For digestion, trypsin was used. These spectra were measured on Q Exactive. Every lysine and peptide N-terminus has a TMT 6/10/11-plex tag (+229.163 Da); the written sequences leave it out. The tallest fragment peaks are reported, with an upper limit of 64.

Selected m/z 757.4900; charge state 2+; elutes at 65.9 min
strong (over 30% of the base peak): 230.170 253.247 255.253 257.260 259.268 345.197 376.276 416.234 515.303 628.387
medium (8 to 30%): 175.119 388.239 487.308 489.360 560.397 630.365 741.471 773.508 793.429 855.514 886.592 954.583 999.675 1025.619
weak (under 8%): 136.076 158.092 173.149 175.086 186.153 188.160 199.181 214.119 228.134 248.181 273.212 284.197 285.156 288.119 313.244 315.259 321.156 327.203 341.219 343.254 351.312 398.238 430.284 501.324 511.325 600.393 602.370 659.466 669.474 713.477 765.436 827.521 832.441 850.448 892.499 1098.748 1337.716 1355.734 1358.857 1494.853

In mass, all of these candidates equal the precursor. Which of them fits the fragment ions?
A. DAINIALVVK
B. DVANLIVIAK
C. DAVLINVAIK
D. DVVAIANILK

C
Matched ions (b and y): 4 for A, 8 for B, 16 for C and 4 for D.

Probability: 99%
Peaks accounted for: y1 at 376.28; y2 at 489.36; y3 at 560.40; y4 at 659.47; y5 at 773.51; y6 at 886.59; y7 at 999.68; y8 at 1098.75; b1 at 345.20; b2 at 416.23; b3 at 515.30; b4 at 628.39; b5 at 741.47; b6 at 855.51; b7 at 954.58; b8 at 1025.62; a2 at 388.24; a3 at 487.31; a4 at 600.39; a5 at 713.48; a6 at 827.52; internal NV at 214.12; internal IN at 228.13; internal AVL at 284.20; internal NVA at 285.16; internal INV at 327.20; internal LIN at 341.22; internal INVA at 398.24; cleaved tag at 230.17